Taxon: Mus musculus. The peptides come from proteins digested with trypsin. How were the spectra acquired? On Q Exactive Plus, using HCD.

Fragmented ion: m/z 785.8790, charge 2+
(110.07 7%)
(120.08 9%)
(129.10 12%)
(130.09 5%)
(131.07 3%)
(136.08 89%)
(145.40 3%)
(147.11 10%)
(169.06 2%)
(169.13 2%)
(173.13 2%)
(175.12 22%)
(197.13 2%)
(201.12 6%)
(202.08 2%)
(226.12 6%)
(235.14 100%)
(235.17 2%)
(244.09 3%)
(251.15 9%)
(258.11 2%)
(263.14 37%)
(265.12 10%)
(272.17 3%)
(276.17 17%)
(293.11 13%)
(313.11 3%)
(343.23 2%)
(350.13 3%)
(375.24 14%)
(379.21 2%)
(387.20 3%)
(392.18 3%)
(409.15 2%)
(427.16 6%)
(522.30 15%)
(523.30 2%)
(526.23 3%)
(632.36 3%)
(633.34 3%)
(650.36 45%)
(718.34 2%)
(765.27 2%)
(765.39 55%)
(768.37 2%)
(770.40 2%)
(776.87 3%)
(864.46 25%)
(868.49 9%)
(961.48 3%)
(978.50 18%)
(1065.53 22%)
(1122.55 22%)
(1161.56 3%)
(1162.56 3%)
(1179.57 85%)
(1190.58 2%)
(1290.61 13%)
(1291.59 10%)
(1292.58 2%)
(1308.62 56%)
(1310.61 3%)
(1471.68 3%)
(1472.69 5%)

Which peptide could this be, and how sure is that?
VYEGGSNVDQFVTR - firm, 99%

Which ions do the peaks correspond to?
120.08 (immonium F) | 136.08 (immonium Y) | 173.13 (int VT-CO) | 175.12 (y1) | 201.12 (int VT) | 202.08 (int SN) | 235.14 (a2) | 244.09 (int DQ) | 263.14 (b2) | 265.12 (int YE-CO) | 276.17 (y2) | 293.11 (int YE) | 350.13 (int YEG) | 375.24 (y3) | 392.18 (b3) | 522.30 (y4) | 633.34 (y5-NH3) | 650.36 (y5) | 765.39 (y6) | 776.87 (precursor-H2O^2) | 864.46 (y7) | 961.48 (y8-NH3) | 978.50 (y8) | 1065.53 (y9) | 1122.55 (y10) | 1161.56 (y11-H2O) | 1162.56 (y11-H2O+i) | 1179.57 (y11) | 1290.61 (y12-H2O) | 1291.59 (y12-NH3) | 1308.62 (y12) | 1471.68 (y13)

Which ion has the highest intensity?
The ion at m/z 235.14 is a2, corresponding to the first 2 residues (VY), charge 1+, minus CO.

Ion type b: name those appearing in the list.
b2 and b3.